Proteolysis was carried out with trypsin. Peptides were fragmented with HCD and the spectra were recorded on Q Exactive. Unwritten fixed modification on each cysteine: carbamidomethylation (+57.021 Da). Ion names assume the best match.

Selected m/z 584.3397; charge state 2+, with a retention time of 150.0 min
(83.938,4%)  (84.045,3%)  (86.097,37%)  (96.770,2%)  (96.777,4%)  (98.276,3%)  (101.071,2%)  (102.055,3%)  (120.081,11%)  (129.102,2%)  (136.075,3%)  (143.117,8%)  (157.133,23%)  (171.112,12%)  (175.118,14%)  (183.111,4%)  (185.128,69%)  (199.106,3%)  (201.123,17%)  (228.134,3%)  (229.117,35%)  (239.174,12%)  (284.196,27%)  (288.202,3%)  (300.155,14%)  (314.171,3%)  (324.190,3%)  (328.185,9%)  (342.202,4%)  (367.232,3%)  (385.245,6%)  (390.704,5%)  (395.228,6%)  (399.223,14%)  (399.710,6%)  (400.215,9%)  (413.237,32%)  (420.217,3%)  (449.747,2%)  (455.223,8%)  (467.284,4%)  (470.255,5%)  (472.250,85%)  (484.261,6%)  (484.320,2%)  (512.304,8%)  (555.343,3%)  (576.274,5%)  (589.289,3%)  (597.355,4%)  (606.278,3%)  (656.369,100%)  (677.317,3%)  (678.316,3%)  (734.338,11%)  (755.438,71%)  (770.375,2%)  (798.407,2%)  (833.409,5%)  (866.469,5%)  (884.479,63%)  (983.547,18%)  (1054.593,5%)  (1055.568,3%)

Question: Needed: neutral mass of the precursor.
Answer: Multiplying (m/z − 1.00728) by 2 gives a neutral mass of 1166.665 Da.

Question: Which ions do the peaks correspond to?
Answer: 175.118 = y1, 472.250 = y4, 656.369 = y6, 755.438 = y7, 884.479 = y8, 983.547 = y9, 1054.593 = y10, 185.128 = b2, 284.196 = b3, 413.237 = b4, 512.304 = b5, 455.223 = y4-NH3, 866.469 = y8-H2O, 395.228 = b4-H2O, 157.133 = a2, 385.245 = a4, 143.117 = AV-CO internal, 171.112 = AV internal, 201.123 = VE-CO internal, 229.117 = VE internal, 300.155 = AVE internal, 328.185 = VEV internal, 399.223 = AVEV internal, 84.045 = imm(E-H2O), 86.097 = imm(L/I), 102.055 = imm(E)

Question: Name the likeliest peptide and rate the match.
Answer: LAVEVAIPAER
ID confidence: 0.99

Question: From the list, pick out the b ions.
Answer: b2, b3, b4 and b5.

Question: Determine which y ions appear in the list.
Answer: y1, y4, y6, y7, y8, y9 and y10.

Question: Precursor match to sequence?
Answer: The calculated m/z comes out at 584.3402, for an error of -0.9 ppm.